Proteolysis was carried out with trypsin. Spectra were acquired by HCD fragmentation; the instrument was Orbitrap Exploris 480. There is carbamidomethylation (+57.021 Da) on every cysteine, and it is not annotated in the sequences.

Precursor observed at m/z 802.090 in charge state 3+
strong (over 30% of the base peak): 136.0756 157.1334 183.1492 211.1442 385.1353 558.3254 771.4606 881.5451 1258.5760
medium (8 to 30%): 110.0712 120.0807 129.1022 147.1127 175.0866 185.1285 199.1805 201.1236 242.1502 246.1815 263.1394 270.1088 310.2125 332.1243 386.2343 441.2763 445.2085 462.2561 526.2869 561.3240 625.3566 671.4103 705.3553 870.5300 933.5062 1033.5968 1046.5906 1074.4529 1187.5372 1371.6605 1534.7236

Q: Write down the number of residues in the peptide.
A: Peptide length = 21 residues.

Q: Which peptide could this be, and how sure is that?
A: ALGLDELHMYDIYVPIVSEVK
ID confidence: near certain

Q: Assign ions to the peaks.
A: y7 at 771.4606; immonium Y at 136.0756; a2 at 157.1334; internal PI at 211.1442; internal PI-28 at 183.1492; b11 at 1258.5760; b2 at 185.1285; y7^2 at 386.2343; y5 at 561.3240; b12 at 1371.6605; y1-18 at 129.1022; y4 at 462.2561; internal PIVSE at 526.2869; y1 at 147.1127; b3 at 242.1502; y8 at 870.5300; internal YV at 263.1394; immonium H at 110.0712; y2 at 246.1815; internal VPI at 310.2125; y9 at 1033.5968; internal PIVSEV at 625.3566; b13 at 1534.7236

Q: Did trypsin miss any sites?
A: No, none.

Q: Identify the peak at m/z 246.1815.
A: m/z 246.1815 is labelled y2, which refers to the last 2 residues (VK), charge 1+.

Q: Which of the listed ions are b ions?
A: b2, b3, b11, b12 and b13.

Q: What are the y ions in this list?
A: y1, y2, y4, y5, y7, y8 and y9.